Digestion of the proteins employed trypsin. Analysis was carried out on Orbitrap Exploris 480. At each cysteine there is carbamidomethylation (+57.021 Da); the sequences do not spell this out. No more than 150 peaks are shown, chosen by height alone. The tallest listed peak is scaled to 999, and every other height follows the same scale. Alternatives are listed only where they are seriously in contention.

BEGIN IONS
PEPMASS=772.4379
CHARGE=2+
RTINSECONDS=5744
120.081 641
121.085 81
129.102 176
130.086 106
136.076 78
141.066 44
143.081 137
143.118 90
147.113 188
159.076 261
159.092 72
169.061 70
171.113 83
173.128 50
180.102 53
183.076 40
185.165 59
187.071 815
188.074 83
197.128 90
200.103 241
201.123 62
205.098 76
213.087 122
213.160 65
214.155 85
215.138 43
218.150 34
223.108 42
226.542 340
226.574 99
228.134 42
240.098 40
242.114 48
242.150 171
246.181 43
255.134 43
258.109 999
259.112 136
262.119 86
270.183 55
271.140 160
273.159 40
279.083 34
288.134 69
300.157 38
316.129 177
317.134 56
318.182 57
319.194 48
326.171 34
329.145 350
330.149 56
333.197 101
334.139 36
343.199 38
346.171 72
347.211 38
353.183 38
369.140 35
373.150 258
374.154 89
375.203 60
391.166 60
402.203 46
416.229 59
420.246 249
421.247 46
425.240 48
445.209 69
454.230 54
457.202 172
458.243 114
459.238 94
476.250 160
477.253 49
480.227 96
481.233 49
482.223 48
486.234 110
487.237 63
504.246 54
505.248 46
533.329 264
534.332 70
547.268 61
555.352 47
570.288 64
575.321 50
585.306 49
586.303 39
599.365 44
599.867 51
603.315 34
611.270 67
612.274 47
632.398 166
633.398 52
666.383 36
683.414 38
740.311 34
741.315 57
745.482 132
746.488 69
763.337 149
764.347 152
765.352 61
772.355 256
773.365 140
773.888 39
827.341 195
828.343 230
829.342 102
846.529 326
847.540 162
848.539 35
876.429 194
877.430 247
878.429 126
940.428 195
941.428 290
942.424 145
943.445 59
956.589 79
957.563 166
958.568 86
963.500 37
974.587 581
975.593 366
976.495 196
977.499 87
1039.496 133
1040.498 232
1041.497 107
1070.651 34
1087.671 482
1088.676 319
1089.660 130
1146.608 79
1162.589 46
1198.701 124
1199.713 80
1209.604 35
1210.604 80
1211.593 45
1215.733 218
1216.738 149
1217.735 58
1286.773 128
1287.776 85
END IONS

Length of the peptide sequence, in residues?
15 residues in total.

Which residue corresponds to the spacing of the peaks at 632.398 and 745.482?
The distance between the peaks is 113.084, which fits the residue mass of leucine or isoleucine (L/I), 113.084.

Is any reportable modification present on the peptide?
None to report.

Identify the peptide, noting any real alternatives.
DAAAQIQTLVLSSVK
Estimated probability: 0.99

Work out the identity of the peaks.
129.102: y1-H2O
130.086: y1-NH3
143.081: int(AA)
147.113: y1
159.076: a2
169.061: b2-H2O
173.128: int(LS-CO)
185.165: int(LV-CO)
187.071: b2
188.074: b2 M+1
197.128: int(TL-H2O)
200.103: int(AQ)
201.123: int(LS)
213.160: int(LV)
214.155: int(QI-CO)
215.138: int(TL)
240.098: b3-H2O
242.150: int(QI)
246.181: y2
258.109: b3
259.112: b3 M+1
271.140: int(AAQ)
329.145: b4
330.149: b4 M+1
343.199: int(IQT)
420.246: y4
421.247: y4 M+1
457.202: b5
533.329: y5
534.332: y5 M+1
570.288: b6
599.365: y11-H2O++
599.867: y11-H2O++ M+1
632.398: y6
633.398: y6 M+1
745.482: y7
746.488: y7 M+1
846.529: y8
847.540: y8 M+1
848.539: y8 M+2
957.563: y9-NH3
958.568: y9-NH3 M+1
974.587: y9
975.593: y9 M+1
1070.651: y10-NH3
1087.671: y10
1088.676: y10 M+1
1198.701: y11-NH3
1199.713: y11-NH3 M+1
1215.733: y11
1216.738: y11 M+1
1217.735: y11 M+2
1286.773: y12
1287.776: y12 M+1